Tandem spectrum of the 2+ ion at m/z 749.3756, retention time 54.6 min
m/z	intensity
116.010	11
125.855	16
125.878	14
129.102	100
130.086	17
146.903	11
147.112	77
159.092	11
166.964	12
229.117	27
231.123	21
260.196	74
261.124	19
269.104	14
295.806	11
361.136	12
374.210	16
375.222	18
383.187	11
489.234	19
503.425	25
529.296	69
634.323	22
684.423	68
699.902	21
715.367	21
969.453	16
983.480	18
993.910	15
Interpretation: LDASKHMWPGDIK (50%); alternatively IDASKHMWPGDIK (50%)
These differ only by I and L, which have the same mass.
What each peak is, taking the likeliest candidate: 129.102 (y_1-H2O), 130.086 (y_1-NH3), 147.112 (y_1), 159.092 (imm. W), 229.117 (b_2), 260.196 (y_2), 269.104 (internal HM), 375.222 (y_3), 383.187 (b_7-H2O++), 529.296 (y_5), 634.323 (b_6-H2O), 715.367 (y_6), 969.453 (b_8), 983.480 (y_8)

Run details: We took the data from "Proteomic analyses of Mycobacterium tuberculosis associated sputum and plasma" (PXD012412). Organisms in this study: Mycobacterium tuberculosis and Homo sapiens. Sample conditions: extract: FASP tryptic digest. enzyme=trypsin. Instrument: Q Exactive, HCD.